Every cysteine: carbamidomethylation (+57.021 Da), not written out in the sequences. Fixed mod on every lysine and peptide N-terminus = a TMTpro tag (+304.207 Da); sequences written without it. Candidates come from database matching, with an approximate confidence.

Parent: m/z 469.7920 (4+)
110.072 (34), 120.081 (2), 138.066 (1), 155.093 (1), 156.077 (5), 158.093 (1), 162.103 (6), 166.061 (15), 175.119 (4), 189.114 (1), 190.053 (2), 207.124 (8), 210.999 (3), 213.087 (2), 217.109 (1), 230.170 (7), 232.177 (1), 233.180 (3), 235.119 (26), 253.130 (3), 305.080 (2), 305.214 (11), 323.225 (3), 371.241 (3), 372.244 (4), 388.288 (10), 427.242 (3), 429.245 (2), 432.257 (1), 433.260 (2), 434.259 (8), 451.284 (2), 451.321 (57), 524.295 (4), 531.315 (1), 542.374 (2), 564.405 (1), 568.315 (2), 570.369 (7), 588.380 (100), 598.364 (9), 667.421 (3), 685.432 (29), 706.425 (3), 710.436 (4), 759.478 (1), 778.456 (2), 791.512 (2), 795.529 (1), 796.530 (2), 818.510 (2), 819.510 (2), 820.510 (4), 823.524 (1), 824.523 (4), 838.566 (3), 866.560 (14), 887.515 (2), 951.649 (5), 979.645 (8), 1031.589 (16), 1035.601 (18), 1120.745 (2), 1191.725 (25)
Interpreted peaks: 451.321 y1 +K, 588.380 y2 +H, 685.432 y3 +P, 434.259 b1 +E, 866.560 b2 +K, 979.645 b3 +I, 1191.725 b5 +PD, 570.369 y2-H2O, 667.421 y3-H2O, 838.566 a2, 951.649 a3, 207.124 internal PH-CO, 213.087 internal PD, 235.119 internal PH, 110.072 Imm-H, 305.214 tag ion
Proposed peptide: EKIPDPHK
Reliability: 99%
PTMs: only the fixed ones | Monoisotopic mass: 1875.1400 Da | Precursor error: -0.6 ppm | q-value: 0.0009 | Protein match: Oxaloacetate tautomerase FAHD1, mitochondrial (FAHD1, Q6P587) | Neutral mass: 1875.139 Da | Order not fixed by the main ion series: P4-D5

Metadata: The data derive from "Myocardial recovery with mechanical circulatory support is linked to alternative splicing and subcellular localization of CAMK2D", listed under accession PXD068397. Taxonomy: Homo sapiens. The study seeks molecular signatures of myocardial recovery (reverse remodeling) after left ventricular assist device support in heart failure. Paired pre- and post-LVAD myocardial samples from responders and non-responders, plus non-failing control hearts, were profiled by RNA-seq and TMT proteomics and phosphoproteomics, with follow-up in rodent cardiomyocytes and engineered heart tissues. Digestion: trypsin. Measured on Q Exactive HF-X. Note that fragments of known charge are reported as if singly charged.